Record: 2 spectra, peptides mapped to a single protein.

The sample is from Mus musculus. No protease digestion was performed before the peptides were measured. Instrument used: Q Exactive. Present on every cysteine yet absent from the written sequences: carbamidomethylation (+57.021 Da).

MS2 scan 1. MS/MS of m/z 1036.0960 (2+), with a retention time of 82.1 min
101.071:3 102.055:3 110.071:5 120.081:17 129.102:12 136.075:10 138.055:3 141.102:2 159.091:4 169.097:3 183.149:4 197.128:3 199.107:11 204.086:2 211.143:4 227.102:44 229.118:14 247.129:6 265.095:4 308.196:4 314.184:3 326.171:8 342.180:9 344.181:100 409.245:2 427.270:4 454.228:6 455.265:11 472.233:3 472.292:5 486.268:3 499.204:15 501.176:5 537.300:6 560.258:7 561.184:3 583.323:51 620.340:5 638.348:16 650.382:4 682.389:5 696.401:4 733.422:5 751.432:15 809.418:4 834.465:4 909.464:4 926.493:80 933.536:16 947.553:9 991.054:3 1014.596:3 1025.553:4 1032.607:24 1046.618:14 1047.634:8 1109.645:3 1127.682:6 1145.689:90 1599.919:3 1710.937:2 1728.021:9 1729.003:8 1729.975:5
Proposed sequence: IPPLTQTPVVVPPFLQPEV
Certainty: 0.99
Peak annotations:
m/z 101.07: immonium Q
m/z 102.06: immonium E
m/z 120.08: immonium F
m/z 183.15: a2
m/z 197.13: internal PV
m/z 199.11: internal TP
m/z 211.14: b2
m/z 227.10: internal PE
m/z 229.12: y2-H2O
m/z 247.13: y2
m/z 308.20: b3
m/z 326.17: y3-H2O
m/z 342.18: internal PPF
m/z 344.18: y3
m/z 409.25: internal PPLT
m/z 454.23: y4-H2O
m/z 455.27: internal PPFL
m/z 472.23: y4
m/z 486.27: internal PFLQ
m/z 537.30: internal PPLTQ
m/z 583.32: internal PPFLQ
m/z 638.35: internal PPLTQT
m/z 650.38: b6
m/z 733.42: b7-H2O
m/z 751.43: b7
m/z 909.46: y8-NH3
m/z 926.49: y8
m/z 947.55: b9
m/z 1025.55: y9
m/z 1046.62: b10
m/z 1127.68: b11-H2O
m/z 1145.69: b11
m/z 1728.02: b16

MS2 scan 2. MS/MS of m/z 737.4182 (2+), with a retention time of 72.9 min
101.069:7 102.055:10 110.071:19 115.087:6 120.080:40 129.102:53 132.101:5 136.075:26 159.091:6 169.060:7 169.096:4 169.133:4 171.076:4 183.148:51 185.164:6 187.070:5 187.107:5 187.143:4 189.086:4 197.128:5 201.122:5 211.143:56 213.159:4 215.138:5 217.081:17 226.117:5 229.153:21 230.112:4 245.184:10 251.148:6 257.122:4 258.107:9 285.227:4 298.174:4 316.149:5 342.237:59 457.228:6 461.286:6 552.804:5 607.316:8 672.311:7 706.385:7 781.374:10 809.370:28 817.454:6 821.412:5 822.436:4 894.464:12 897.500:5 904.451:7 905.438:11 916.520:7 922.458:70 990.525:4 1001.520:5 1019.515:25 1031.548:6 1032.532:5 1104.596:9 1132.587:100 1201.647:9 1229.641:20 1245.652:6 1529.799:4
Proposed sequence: TDVENLHLPLPLL
Certainty: 0.99
Peak annotations:
m/z 102.06: immonium E
m/z 110.07: immonium H
m/z 132.10: y1
m/z 183.15: internal LP-CO
m/z 189.09: a2
m/z 211.14: internal LP
m/z 217.08: b2
m/z 245.18: y2
m/z 251.15: internal LH
m/z 316.15: b3
m/z 342.24: y3
m/z 461.29: internal LHLP
m/z 672.31: b6
m/z 809.37: b7
m/z 894.46: a8
m/z 904.45: b8-H2O
m/z 905.44: b8-NH3
m/z 922.46: b8
m/z 1019.52: b9
m/z 1104.60: a10
m/z 1132.59: b10
m/z 1201.65: a11
m/z 1229.64: b11

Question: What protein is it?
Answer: Beta-casein (CSN2, P02666, Bos taurus).

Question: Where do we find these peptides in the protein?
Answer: IPPLTQTPVVVPPFLQPEV (89-107), TDVENLHLPLPLL (143-155).

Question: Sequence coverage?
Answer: They account for 32 of the protein's 224 residues (14%).